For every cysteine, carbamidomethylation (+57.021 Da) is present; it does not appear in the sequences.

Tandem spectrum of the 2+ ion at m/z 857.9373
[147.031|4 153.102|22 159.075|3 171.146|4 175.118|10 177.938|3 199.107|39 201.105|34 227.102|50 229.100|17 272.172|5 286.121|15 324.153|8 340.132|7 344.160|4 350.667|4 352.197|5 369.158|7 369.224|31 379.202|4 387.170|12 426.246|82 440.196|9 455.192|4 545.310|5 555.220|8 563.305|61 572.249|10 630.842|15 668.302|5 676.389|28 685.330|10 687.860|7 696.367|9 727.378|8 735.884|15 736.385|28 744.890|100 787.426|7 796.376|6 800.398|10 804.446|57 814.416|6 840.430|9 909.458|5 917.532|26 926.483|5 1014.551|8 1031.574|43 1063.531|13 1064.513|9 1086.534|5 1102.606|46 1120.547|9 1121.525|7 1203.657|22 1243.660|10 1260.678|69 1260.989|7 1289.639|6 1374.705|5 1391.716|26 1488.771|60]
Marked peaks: 744.890 -> y14(2+) | 426.246 -> y4 | 1260.678 -> y12 | 563.305 -> y5 | 1488.771 -> y14 | 804.446 -> y7 | 227.102 -> b2 | 1102.606 -> y10 | 1031.574 -> y9 | 199.107 -> a2 | 201.105 -> internal PM-28 | 369.224 -> y3 | 676.389 -> y6 | 1391.716 -> y13 | 917.532 -> y8 | 1203.657 -> y11 | 229.100 -> internal PM | 735.884 -> y14-18(2+) | 286.121 -> internal PMG | 630.842 -> y12(2+) | 387.170 -> internal PMGT | 175.118 -> y1 | 572.249 -> internal PMGTAN | 1243.660 -> y12-17 | 800.398 -> y15-18(2+) | 696.367 -> y13(2+) | 324.153 -> b3 | 1014.551 -> y9-17 | 787.426 -> y7-17 | 1289.639 -> b12 | 352.197 -> y3-17 | 1374.705 -> y13-17 | 272.172 -> y2 | 455.192 -> b4 | 159.075 -> internal GT
Call: PEPMGTANIQLHGPPR (confident)
PTMs: none
Molecular formula: C74H119N23O22S
Calculated monoisotopic mass: 1713.8621 Da
Precursor mass error: -1.2 ppm
Matched intensity: 81%
Bonds covered: 14 of 15
From protein: Basigin (BSG, P35613)
Cleavage: one end was not made by the enzyme

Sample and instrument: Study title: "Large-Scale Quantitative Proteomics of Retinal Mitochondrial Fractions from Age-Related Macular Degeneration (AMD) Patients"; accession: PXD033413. Sample source (organism): Homo sapiens. The sample: material: retinal pigment epithelium, organelle-enriched fraction; clinical group: no AMD (Minnesota Grading System stage 1). The sample was digested using trypsin. MS used: Orbitrap Fusion Lumos.